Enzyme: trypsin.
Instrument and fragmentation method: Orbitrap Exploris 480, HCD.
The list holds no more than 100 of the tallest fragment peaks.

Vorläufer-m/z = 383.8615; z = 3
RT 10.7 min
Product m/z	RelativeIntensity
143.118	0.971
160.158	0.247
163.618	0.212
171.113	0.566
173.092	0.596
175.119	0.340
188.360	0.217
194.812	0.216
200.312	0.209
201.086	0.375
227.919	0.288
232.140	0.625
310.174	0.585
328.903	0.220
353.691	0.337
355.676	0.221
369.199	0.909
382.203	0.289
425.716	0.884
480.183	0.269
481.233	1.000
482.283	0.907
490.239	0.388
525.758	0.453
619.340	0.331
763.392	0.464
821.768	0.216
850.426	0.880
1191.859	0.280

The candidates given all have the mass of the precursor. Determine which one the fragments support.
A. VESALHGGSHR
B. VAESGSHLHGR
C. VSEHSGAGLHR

B. Matched ions (b and y): 4 for A, 14 for B and 3 for C.

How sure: 0.99
Assigned peaks: a2 = 143.118, b2 = 171.113, int AE-CO = 173.092, y1 = 175.119, int AE = 201.086, y2 = 232.140, y5^2 = 310.174, y6^2 = 353.691, y3 = 369.199, y7^2 = 382.203, y8^2 = 425.716, y9-H2O^2 = 481.233, y4 = 482.283, y9^2 = 490.239, y10^2 = 525.758, y5 = 619.340, y7 = 763.392, y8 = 850.426